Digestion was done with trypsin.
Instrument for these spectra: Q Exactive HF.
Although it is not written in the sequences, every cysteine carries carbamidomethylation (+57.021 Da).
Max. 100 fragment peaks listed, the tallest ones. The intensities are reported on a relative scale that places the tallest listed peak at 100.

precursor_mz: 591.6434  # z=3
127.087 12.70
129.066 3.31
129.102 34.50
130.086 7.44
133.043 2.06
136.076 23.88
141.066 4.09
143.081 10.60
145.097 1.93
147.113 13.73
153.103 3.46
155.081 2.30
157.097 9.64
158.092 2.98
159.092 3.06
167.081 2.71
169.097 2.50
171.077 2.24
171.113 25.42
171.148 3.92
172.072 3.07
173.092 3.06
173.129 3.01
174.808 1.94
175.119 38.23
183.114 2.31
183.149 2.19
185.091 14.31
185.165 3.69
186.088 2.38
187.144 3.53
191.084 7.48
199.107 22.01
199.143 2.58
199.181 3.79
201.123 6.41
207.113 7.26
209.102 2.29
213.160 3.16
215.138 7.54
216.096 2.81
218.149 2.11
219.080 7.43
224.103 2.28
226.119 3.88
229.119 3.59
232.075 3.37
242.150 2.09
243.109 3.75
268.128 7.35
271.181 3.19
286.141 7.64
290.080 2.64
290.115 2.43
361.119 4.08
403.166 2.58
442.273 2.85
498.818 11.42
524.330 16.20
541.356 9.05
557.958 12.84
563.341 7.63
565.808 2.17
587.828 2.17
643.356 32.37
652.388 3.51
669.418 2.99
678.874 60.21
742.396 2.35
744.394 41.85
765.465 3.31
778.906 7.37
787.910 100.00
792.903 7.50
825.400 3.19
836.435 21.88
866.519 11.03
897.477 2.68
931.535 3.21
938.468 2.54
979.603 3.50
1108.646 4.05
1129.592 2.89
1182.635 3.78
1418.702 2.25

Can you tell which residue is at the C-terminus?
Arginine [R].

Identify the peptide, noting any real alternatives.
TPSMACEITLQPLRR
Match probability: 99%

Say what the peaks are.
y1 175.119, y4 541.356, y4 2+ 271.181, y5 669.418, y7 2+ 442.273, y8 2+ 498.818, y9 2+ 563.341, y10 2+ 643.356, y11 2+ 678.874, y12 2+ 744.394, y13 2+ 787.910, y14 2+ 836.435, y14 3+ 557.958, b2 199.107, b3 286.141, y1-NH3 158.092, y4-NH3 524.330, y5-NH3 652.388, y6-NH3 765.465, y7-NH3 866.519, y8-NH3 979.603, y9-NH3 1108.646, y13-H2O 2+ 778.906, b3-H2O 268.128, a2 171.113, int PS-CO 157.097, int PS-H2O 167.081, int PS 185.091, int IT-CO 187.144, int SM-CO 191.084, int IT 215.138, int SM 219.080, int QP 226.119, int AC 232.075, int LQ 242.150, int CE 290.080, int SMA 290.115, int ACE 361.119, int CEI 403.166, immonium C(cam) 133.043